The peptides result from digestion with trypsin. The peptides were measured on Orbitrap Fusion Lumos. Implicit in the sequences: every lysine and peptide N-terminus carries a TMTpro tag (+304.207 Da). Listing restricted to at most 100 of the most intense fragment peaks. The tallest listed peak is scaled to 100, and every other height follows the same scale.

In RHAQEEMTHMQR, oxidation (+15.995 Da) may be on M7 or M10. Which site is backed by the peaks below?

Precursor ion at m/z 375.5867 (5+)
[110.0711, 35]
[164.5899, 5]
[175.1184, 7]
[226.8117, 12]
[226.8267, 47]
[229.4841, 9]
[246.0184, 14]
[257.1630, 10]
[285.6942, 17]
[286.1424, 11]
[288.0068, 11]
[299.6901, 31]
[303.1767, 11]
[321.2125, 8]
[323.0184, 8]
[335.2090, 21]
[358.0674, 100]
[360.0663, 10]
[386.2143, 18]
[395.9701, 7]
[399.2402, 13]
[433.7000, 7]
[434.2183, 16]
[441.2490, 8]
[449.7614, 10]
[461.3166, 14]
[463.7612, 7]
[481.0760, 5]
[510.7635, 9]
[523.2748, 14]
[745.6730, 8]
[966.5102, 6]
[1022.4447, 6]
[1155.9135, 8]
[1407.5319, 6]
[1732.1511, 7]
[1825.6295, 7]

Position of the modification: M7. Written out: RHAQEEM[Oxidation]THMQR. There is a fit between y4^2+ at 286.1424 and y3 at 434.2183 and M7, and none between y4^2+ at 286.1424 and y3 at 434.2183 and M10.

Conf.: confident
Peak annotations: 175.1184 y1, 303.1767 y2, 434.2183 y3, 286.1424 y4^2+, 461.3166 b1, 299.6901 b2^2+, 335.2090 b3^2+, 399.2402 b4^2+, 463.7612 b5^2+, 110.0711 imm(H)